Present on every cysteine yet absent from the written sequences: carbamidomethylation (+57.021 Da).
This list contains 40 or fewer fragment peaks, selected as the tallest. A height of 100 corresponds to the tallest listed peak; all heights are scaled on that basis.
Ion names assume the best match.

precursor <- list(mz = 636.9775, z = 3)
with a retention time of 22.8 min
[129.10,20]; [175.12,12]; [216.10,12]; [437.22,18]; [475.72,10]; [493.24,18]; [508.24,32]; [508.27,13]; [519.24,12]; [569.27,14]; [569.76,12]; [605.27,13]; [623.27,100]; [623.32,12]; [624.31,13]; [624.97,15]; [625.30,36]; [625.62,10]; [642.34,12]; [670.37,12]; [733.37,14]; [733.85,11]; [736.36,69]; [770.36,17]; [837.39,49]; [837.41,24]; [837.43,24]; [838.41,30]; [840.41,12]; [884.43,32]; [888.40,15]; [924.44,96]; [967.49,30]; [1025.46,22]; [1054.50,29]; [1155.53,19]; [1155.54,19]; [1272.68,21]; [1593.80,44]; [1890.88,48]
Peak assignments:
- 623.27: y5
- 924.44: y8
- 736.36: y6
- 1593.80: y14
- 625.30: b5-NH3
- 508.24: y4
- 884.43: b7
- 967.49: b8-H2O
- 1054.50: b9-H2O
- 837.41: y7
- 1025.46: y9
- 1155.54: b10-H2O
- 437.22: y3
- 493.24: b8++
- 770.36: b6
- 733.37: y13++
- 624.31: b5-H2O
- 605.27: y5-H2O
- 642.34: b5
- 175.12: y1
- 216.10: int. NT
Proposed peptide: WEKPTQNTSTLDAFDR, firm
PTMs: none
Formula: C83H125N23O29
Precursor error: +4.9 ppm
Share of listed intensity explained: 65%
Bonds covered: 12 of 15
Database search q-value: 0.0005
From protein: Kinase domain protein (X801_09194, A0A1S8WKQ7)
Protein positions: 30-45
Species: Opisthorchis viverrini
Neutral mass: 1907.911 Da

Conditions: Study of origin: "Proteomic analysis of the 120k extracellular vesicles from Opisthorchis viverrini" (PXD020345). Biological source: Opisthorchis viverrini. The study characterises the proteome of purified 120k extracellular vesicles secreted by adult Opisthorchis viverrini liver flukes. The vesicles were split by sequential extraction into surface peptides released by trypsin shaving, intravesicular cargo proteins and membrane proteins. Cargo and membrane proteins were each run on a gel and cut into five slices. Vesicles from adult fluke culture medium purified by ultracentrifugation and an iodixanol gradient; trypsin shaving, sonication cargo release, Triton/SDS membrane solubilisation; in-gel digestion (5 slices); Eksigent nanoLC C18, TripleTOF 6600, positive mode, information-dependent acquisition. Proteins were cut into peptides with trypsin. Measured on TripleTOF 6600.